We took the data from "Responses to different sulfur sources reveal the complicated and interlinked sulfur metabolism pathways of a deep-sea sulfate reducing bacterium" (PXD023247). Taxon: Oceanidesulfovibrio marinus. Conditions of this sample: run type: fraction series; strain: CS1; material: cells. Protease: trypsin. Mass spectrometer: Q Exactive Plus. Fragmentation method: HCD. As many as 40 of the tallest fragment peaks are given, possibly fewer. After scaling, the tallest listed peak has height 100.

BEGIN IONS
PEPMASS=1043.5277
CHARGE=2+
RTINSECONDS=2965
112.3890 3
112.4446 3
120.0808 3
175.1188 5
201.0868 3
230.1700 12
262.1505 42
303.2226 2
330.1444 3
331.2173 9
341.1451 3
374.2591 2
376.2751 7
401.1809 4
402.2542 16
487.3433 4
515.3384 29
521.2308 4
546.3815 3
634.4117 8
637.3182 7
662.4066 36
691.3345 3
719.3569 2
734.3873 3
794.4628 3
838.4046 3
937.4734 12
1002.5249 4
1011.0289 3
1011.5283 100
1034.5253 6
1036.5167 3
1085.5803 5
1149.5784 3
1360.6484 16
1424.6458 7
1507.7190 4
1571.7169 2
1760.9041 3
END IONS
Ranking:
- (tmt)-TALFPM(ox)QDVFGLGSDSR (prob. 0.99)
Modified residues: a TMT 6/10/11-plex tag on the N-terminus and oxidation on M6
Mass error: +0.2 ppm
Explained intensity: 86%
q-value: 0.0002
From protein: 4-alpha-glucanotransferase (malQ, A0A6P1ZBY7)
Residues: 445-461
Organism: Oceanidesulfovibrio marinus
Observed mass: 2085.041 Da
Order not shown by the fragments: P5-D8, G11-L12, G13-D15
Ions assigned:
  175.1188 y1
  262.1505 y2
  521.2308 y5
  691.3345 y7
  838.4046 y8
  937.4734 y9
  1424.6458 y13
  1571.7169 y14
  331.2173 b1
  402.2542 b2
  515.3384 b3
  662.4066 b4
  1149.5784 b8
  1360.6484 y13-CH4SO
  1507.7190 y14-CH4SO
  1085.5803 b8-CH4SO
  1760.9041 b15-CH4SO
  303.2226 a1
  374.2591 a2
  487.3433 a3
  634.4117 a4
  1011.5283 prec-CH4SO^2
  1034.5253 prec-H2O^2
  120.0808 Imm-F
  230.1700 intact tag